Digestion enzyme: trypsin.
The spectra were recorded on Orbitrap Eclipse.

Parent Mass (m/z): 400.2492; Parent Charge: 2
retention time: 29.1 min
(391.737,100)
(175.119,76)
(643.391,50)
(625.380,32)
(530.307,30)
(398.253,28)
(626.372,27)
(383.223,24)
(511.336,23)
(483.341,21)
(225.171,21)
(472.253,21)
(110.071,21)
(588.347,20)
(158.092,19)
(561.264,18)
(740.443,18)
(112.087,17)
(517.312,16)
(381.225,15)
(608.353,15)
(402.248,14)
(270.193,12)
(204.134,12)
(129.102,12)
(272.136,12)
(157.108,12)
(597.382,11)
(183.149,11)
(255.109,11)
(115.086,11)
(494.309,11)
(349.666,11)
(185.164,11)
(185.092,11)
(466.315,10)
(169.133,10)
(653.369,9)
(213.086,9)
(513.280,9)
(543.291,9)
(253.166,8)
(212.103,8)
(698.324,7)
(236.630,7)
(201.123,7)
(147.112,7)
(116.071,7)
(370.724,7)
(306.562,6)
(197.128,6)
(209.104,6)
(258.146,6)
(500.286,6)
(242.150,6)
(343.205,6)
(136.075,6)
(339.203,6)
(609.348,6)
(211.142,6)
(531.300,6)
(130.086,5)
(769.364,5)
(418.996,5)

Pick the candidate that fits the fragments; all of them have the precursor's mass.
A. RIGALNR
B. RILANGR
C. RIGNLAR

Best fit: A
Series b and y, matched ions: 8 for A, 5 for B and 5 for C.

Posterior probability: 0.99
Interpreted peaks:
y1 175.119
y3 402.248
y5 530.307
y6 643.391
b2 270.193
b4 398.253
b5 511.336
b6 625.380
y1-H2O 157.108
y1-NH3 158.092
y2-NH3 272.136
y5-NH3 513.280
b2-NH3 253.166
b4-NH3 381.225
b5-NH3 494.309
b6-NH3 608.353
a5 483.341
a6 597.382
precursor-NH3(2+) 391.737
int. IGA 242.150
imm. R-NH3 112.087